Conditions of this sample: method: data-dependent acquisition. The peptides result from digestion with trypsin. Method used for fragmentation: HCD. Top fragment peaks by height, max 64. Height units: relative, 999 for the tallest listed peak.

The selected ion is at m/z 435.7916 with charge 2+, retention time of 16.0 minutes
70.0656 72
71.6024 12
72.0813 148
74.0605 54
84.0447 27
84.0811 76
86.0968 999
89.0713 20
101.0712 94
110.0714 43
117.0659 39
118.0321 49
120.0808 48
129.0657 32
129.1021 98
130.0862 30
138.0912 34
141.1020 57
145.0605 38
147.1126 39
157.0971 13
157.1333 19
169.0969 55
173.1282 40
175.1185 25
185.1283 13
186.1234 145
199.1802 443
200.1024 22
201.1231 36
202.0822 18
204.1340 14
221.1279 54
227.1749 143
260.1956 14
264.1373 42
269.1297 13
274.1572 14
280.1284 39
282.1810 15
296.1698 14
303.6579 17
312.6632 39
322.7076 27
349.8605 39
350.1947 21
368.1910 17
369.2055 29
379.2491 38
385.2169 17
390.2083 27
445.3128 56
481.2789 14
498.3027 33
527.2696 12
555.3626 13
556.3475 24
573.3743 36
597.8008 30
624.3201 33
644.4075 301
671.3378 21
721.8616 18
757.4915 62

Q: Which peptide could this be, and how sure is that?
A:
  LLAQK[+57.0215]LK [90%]

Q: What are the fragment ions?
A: 84.0447 imm(Q-NH3); 84.0811 imm(K-NH3); 86.0968 imm(L/I); 101.0712 imm(Q); 129.1021 y1-H2O+; 130.0862 y1-NH3+; 147.1126 y1+; 157.1333 internal-LA-CO; 185.1283 internal-LA; 199.1802 a2+; 200.1024 internal-AQ; 227.1749 b2+; 260.1956 y2+; 322.7076 y5++; 379.2491 y6++; 385.2169 internal-AQK[+57.0215]; 445.3128 y3+; 498.3027 internal-LAQK[+57.0215]; 555.3626 y4-H2O+; 556.3475 y4-NH3+; 573.3743 y4+; 644.4075 y5+; 757.4915 y6+